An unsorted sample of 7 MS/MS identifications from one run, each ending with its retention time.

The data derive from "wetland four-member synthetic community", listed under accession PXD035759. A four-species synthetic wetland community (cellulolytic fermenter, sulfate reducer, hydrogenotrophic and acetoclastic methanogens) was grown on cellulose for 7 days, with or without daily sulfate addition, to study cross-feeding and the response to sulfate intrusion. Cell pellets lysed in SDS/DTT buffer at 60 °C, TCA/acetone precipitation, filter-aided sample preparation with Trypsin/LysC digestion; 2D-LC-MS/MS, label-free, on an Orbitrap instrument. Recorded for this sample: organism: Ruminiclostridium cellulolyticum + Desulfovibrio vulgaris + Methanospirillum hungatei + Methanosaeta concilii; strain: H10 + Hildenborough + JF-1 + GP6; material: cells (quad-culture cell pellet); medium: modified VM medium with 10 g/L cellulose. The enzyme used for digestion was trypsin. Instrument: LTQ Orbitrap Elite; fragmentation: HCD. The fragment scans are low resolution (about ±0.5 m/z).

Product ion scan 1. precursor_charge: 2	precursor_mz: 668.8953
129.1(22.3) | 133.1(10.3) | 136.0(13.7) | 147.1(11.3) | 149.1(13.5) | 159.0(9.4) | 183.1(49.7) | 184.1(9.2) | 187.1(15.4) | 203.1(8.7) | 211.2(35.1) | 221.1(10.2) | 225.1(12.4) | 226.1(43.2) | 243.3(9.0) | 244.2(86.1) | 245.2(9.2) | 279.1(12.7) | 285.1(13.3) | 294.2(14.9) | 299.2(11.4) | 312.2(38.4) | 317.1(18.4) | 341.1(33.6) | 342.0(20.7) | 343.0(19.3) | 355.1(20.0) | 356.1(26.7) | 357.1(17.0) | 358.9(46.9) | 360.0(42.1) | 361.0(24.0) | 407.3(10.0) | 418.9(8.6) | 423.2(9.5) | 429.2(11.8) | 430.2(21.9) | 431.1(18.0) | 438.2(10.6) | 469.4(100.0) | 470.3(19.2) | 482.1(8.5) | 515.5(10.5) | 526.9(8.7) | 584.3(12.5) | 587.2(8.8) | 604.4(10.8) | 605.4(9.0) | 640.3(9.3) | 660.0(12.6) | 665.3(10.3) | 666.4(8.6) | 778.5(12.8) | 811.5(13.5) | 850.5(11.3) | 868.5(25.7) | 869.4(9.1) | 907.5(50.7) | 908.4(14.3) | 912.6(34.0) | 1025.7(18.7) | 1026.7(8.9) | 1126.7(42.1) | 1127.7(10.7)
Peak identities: y1 = 147.1 | y2 = 244.2 | y4 = 469.4 | y5 = 584.3 | y7 = 811.5 | y8 = 912.6 | y9 = 1025.7 | y10 = 1126.7 | b2 = 211.2 | b3 = 312.2 | b6 = 640.3 | b8 = 868.5 | y1-18 = 129.1 | y2-18 = 226.1 | b3-18 = 294.2 | b4-18 = 407.3 | b8-18 = 850.5 | a2 = 183.1 | precursor-18(2+) = 660.0 | y4 isotope = 470.3 | b8 isotope = 869.4 | y9 isotope = 1026.7 | y10 isotope = 1127.7
Plausible peptides:
- PLTITNIDPKPK (99%)
Recorded at 30.1 min

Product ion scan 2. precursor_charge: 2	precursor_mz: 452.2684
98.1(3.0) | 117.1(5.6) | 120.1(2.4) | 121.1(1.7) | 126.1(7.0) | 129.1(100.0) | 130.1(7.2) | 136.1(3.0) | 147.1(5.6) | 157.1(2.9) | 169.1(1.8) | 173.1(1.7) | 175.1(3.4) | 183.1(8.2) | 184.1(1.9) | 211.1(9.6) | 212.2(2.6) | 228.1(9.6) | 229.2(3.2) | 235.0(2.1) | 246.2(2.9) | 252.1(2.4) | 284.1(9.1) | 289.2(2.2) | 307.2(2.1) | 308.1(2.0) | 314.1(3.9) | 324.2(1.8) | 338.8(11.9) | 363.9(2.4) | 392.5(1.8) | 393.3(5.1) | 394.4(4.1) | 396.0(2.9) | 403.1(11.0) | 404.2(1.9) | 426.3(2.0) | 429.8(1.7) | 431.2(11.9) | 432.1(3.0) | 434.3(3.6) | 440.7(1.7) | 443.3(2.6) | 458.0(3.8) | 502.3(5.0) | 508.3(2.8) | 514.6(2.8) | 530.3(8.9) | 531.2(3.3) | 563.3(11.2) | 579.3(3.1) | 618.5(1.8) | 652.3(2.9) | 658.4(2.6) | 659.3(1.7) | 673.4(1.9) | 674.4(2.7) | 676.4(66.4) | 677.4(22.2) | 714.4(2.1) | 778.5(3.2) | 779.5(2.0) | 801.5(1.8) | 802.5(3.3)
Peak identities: y1 = 147.1 | y2 = 246.2 | y3 = 393.3 | y4 = 508.3 | y5 = 579.3 | y6 = 676.4 | y6(2+) = 338.8 | y7(2+) = 403.1 | b2 = 228.1 | y1-18 = 129.1 | b2-17 = 211.1 | b3-18 = 307.2 | immonium F = 120.1 | y6 isotope = 677.4
Plausible peptides:
- VKPADFVK (99%)
Recorded at 26.0 min

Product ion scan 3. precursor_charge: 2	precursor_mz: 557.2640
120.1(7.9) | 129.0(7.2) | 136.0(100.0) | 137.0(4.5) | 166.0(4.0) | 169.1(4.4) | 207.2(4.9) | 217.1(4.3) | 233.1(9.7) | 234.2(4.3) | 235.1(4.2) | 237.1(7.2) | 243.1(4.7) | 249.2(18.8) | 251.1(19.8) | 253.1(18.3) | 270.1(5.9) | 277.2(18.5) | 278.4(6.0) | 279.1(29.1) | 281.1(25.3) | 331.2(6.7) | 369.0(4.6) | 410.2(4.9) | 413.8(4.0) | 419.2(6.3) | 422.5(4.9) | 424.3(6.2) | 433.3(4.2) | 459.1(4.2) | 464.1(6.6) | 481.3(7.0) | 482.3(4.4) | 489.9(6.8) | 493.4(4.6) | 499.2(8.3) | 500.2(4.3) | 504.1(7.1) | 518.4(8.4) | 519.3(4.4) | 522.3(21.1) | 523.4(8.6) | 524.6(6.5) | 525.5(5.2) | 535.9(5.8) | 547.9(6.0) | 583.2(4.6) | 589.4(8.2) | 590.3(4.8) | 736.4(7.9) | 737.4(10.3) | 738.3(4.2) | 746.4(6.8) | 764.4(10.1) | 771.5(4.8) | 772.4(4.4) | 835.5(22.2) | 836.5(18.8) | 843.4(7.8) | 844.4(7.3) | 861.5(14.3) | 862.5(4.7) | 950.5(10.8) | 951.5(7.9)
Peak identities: y2 = 253.1 | y5 = 522.3 | y7 = 764.4 | y8 = 835.5 | y9 = 950.5 | b2 = 279.1 | b4 = 464.1 | b8 = 861.5 | y7-18 = 746.4 | b8-18 = 843.4 | a2 = 251.1 | y5 isotope = 523.4 | b8 isotope = 862.5 | y9 isotope = 951.5
Plausible peptides:
- YDANKPATYA (99%)
Recorded at 14.6 min

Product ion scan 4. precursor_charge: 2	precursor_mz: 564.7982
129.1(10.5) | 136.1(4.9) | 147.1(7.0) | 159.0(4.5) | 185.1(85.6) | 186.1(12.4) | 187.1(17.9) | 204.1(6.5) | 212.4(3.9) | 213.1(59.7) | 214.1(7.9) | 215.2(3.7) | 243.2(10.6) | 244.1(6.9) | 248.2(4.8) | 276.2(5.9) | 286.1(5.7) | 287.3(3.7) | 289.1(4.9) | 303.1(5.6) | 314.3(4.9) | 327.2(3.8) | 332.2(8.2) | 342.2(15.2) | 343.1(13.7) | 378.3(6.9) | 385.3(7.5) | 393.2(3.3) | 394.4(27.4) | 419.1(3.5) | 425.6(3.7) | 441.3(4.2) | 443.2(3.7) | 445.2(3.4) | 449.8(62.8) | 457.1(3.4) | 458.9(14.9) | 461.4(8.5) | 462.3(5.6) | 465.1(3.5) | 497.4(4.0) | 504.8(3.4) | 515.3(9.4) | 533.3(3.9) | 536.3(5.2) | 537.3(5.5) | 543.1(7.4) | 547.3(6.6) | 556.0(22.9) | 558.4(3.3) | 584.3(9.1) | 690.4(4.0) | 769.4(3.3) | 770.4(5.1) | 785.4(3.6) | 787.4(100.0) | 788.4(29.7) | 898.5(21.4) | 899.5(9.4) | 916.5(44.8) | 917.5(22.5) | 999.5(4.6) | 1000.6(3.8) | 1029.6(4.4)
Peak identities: y1 = 147.1 | y2 = 204.1 | y3 = 332.2 | y4 = 461.4 | y6 = 690.4 | y7 = 787.4 | y7(2+) = 394.4 | y8 = 916.5 | y8(2+) = 458.9 | y9 = 1029.6 | y9(2+) = 515.3 | b2 = 213.1 | b3 = 342.2 | y1-18 = 129.1 | y2-17 = 187.1 | y4-18 = 443.2 | y5-18 = 558.4 | y7-17 = 770.4 | y8-18 = 898.5 | y8-18(2+) = 449.8 | b5-17 = 536.3 | a2 = 185.1 | precursor-18(2+) = 556.0 | y7 isotope = 788.4 | y8-18 isotope = 899.5 | y8 isotope = 917.5
Plausible peptides:
- VIEPNDEKGK (99%)
Recorded at 12.2 min

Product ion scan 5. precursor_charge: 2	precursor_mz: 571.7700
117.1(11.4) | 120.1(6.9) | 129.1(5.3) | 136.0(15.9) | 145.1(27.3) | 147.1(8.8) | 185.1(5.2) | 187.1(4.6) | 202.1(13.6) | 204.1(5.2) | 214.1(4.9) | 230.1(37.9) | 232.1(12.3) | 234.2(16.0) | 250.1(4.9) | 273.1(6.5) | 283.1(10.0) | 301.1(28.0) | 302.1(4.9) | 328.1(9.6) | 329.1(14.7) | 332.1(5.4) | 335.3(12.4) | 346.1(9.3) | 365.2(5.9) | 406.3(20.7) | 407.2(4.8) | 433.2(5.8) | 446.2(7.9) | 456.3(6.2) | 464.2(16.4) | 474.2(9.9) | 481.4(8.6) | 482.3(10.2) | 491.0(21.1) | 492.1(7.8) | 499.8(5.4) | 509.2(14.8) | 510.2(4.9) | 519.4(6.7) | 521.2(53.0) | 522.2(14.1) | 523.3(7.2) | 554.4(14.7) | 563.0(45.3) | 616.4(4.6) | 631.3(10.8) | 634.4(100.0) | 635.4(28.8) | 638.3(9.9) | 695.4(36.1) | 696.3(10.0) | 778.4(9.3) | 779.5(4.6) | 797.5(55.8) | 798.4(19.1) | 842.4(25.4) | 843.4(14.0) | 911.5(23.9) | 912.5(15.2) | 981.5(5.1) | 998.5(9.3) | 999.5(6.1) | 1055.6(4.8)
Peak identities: y1 = 147.1 | y2 = 234.2 | y3 = 335.3 | y4 = 406.3 | y5 = 521.2 | y6 = 634.4 | y7 = 797.5 | y8 = 911.5 | y8(2+) = 456.3 | y9 = 998.5 | y9(2+) = 499.8 | y10 = 1055.6 | b2 = 145.1 | b3 = 232.1 | b4 = 346.1 | b5 = 509.2 | y1-18 = 129.1 | y6-18 = 616.4 | y9-17 = 981.5 | y9-18(2+) = 491.0 | y10-18(2+) = 519.4 | b3-18 = 214.1 | b4-18 = 328.1 | b4-17 = 329.1 | a2 = 117.1 | a3 = 204.1 | precursor-18(2+) = 563.0 | immonium Y = 136.0 | y4 isotope = 407.2 | b5 isotope = 510.2 | y5 isotope = 522.2 | y6 isotope = 635.4 | y7 isotope = 798.4 | y8 isotope = 912.5 | y9 isotope = 999.5
Plausible peptides:
- SGSNYIDATSK (99%)
Recorded at 13.2 min

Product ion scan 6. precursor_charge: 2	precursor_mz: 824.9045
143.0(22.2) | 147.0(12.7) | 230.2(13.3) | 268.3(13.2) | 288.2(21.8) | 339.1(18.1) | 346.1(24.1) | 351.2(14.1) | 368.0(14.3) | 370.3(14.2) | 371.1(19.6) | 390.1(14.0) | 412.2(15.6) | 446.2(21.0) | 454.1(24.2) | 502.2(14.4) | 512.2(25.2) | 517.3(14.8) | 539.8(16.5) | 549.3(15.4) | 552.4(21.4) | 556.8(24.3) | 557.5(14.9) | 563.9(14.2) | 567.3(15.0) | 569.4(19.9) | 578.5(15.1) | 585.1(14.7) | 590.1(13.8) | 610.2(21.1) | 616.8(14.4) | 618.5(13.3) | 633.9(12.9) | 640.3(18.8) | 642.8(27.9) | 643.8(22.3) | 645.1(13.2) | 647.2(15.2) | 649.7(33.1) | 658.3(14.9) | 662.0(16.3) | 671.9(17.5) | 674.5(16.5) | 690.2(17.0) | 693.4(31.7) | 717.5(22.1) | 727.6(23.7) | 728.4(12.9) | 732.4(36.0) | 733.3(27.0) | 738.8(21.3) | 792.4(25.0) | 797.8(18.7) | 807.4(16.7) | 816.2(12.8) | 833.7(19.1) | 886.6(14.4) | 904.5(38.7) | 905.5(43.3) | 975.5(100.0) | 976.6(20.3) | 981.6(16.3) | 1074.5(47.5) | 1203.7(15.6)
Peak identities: y1 = 147.0 | y4 = 502.2 | y6 = 732.4 | y8 = 904.5 | y9 = 975.5 | y10 = 1074.5 | y11 = 1203.7 | b2 = 143.0 | b3 = 230.2 | b5 = 446.2 | y3-18 = 370.3 | precursor-18(2+) = 816.2 | y9 isotope = 976.6
Plausible peptides:
- AASSEEVAATTENQLK (99%)
Recorded at 22.3 min

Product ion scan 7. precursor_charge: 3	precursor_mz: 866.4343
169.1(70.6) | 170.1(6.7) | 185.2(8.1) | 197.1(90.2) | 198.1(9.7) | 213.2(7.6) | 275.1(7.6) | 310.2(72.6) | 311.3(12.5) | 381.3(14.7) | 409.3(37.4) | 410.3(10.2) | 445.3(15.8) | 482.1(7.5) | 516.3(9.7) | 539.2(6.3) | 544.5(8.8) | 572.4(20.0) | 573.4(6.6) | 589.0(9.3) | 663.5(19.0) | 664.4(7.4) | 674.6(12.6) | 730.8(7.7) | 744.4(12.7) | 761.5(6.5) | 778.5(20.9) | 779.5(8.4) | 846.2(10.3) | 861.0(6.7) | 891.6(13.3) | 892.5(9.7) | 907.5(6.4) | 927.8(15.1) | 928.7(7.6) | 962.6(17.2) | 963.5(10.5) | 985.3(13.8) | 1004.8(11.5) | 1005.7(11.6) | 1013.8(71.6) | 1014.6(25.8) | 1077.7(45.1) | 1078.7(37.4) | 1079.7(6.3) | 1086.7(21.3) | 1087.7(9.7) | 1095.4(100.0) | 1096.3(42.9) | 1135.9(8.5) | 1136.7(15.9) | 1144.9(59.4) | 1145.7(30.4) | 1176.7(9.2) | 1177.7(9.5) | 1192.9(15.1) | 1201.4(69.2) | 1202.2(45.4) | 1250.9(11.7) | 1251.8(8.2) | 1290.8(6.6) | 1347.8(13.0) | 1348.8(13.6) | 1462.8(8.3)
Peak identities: y2 = 275.1 | y4 = 445.3 | y5 = 516.3 | y6 = 663.5 | y7 = 778.5 | y8 = 891.6 | y9 = 962.6 | y9(2+) = 482.1 | y10 = 1077.7 | y10(2+) = 539.2 | y11 = 1176.7 | y11(2+) = 589.0 | y12 = 1290.8 | y13 = 1347.8 | y13(2+) = 674.6 | y14 = 1462.8 | y16(2+) = 846.2 | y17(2+) = 927.8 | y18(2+) = 985.3 | y19(2+) = 1013.8 | y20(2+) = 1095.4 | y20(3+) = 730.8 | y21(2+) = 1144.9 | y22(2+) = 1201.4 | y23(2+) = 1250.9 | b2 = 197.1 | b3 = 310.2 | b4 = 409.3 | b5 = 572.4 | b7 = 744.4 | b8 = 907.5 | y7-17 = 761.5 | a2 = 169.1 | b4 isotope = 410.3 | b5 isotope = 573.4 | y6 isotope = 664.4 | y7 isotope = 779.5 | y8 isotope = 892.5 | y9 isotope = 963.5 | y10 isotope = 1078.7 | y13 isotope = 1348.8
Plausible peptides:
- PVIVYGDYNNDGNVDALDFAGLKK (99%)
Recorded at 48.9 min